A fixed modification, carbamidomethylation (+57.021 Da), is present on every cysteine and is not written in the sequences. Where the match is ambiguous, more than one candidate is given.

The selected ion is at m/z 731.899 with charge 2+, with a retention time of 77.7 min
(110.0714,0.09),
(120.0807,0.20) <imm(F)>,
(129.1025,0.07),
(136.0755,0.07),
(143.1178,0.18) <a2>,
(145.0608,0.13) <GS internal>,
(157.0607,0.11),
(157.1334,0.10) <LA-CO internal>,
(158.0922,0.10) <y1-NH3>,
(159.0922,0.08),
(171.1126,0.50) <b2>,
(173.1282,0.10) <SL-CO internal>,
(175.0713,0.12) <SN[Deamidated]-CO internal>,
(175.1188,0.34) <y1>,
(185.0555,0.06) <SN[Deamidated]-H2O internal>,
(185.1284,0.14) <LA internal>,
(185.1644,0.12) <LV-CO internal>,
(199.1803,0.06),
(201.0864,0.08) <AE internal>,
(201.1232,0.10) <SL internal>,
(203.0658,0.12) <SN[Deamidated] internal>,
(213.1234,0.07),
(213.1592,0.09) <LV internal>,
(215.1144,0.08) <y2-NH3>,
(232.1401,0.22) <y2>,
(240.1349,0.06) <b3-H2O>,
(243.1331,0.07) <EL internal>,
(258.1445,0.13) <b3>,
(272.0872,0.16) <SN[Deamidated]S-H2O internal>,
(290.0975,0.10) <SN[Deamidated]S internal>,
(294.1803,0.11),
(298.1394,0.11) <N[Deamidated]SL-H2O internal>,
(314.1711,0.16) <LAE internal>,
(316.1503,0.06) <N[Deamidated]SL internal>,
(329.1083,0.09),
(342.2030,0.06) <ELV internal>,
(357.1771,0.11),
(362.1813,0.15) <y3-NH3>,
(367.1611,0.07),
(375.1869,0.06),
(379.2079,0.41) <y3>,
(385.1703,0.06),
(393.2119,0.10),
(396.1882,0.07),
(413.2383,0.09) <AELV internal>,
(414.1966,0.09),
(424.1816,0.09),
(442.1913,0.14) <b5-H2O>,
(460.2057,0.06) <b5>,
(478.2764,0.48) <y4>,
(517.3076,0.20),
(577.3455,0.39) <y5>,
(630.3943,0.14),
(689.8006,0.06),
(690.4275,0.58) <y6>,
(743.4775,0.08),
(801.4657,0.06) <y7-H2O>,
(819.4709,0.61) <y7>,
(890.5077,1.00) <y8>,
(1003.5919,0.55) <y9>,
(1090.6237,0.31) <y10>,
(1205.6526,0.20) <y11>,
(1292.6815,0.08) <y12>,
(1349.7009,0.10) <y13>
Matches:
* LGSN[Deamidated]SLAELVVFGR: 0.99
Modified residues: deamidation on N4; Molecular formula: C65H107N17O21; Monoisotopic mass: 1461.7827 Da; Explained intensity: 83%; Bond coverage: 13 of 13; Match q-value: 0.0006; Source protein: Fumarate reductase flavoprotein subunit (frdA, P00363); Protein's organism: Escherichia coli; Residues the ladder does not order: none

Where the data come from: Species of origin: Escherichia coli. The protease used was trypsin. The instrument was Q Exactive, and the fragmentation method was HCD.